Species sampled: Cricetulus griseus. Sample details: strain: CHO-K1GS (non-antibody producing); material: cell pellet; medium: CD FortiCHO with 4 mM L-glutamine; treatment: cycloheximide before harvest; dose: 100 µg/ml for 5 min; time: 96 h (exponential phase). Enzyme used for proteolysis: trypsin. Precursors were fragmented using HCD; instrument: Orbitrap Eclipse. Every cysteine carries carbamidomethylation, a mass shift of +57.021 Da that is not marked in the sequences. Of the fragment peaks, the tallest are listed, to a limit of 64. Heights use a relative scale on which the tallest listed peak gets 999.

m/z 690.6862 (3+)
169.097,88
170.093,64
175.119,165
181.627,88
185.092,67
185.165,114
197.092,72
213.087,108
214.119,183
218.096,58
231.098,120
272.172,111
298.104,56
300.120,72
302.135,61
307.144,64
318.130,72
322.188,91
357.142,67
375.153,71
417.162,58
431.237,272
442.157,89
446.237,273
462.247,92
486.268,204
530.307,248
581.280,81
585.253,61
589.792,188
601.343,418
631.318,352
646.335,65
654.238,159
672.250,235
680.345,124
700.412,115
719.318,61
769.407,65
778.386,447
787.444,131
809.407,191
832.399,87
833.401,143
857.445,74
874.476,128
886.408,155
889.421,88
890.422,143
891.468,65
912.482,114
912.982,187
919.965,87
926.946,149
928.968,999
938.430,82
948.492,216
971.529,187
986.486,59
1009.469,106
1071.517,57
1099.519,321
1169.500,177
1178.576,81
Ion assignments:
  175.119 y1
  431.237 y4
  530.307 y5
  601.343 y6
  700.412 y7
  787.444 y8
  874.476 y9
  971.529 y10
  486.268 y10++
  928.968 y18++
  214.119 b2
  1099.519 b10
  857.445 y9-NH3
  919.965 y18-H2O++
  197.092 b2-NH3
  1071.517 a10
  185.092 PS internal
  357.142 PGDS internal
Peptide candidates:
* VNPFRPGDSEPSSVAVGAQR	very likely, 90%
PTMs: none | Chemical formula: C88H140N28O30 | Calculated monoisotopic mass: 2069.0290 Da | Cleavages seen: 9 of 19 | Protein match: Zyxin (Zyx, A0A8C2L6K0) | Species: Cricetulus griseus | Stretches of unproven order: V1-N2, P3-E10, G17-Q19